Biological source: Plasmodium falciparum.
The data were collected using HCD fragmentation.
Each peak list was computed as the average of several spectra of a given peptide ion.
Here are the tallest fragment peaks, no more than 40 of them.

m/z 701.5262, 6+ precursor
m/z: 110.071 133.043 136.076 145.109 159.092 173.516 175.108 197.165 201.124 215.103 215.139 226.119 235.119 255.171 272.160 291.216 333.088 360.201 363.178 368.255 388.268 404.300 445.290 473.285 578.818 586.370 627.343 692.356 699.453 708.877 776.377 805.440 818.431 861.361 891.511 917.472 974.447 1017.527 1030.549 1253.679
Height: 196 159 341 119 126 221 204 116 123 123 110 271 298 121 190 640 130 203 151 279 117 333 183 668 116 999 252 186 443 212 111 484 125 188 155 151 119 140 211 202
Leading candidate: [iTRAQ4plex]-TGGILIVDGC[Carbamidomethyl]PFK[iTRAQ4plex]WDEGDFDNNLVPHQLENMIK[iTRAQ4plex]
Estimated probability: 90%
Modified residues: an iTRAQ 4-plex tag on the N-terminus, carbamidomethylation on C10, an iTRAQ 4-plex tag on K13 and an iTRAQ 4-plex tag on K33
Elemental formula: C180[13C]9H291N46[15N]3O55S2
Theoretical neutral mass: 4203.1135 Da
Bonds covered: 9 of 32
Taxon: Plasmodium falciparum
Stretches of unproven order: T1-G3, V7-V24, H26-Q27, L28-M31
Identified fragments: 586.370 (b5), 473.285 (b4), 291.216 (y1), 699.453 (b6), 404.300 (y2), 235.119 (PH internal), 627.343 (y9^2), 360.201 (b3), 1253.679 (y9), 110.071 (Imm-H), 445.290 (a4), 133.043 (Imm-C(cam)), 891.511 (y6), 363.178 (PHQ internal), 333.088 (DGC[Carbamidomethyl] internal), 159.092 (Imm-W), 818.431 (PFK[iTRAQ4plex]WD internal), 215.103 (VD internal), 145.109 (cleaved tag), 578.818 (y8^2)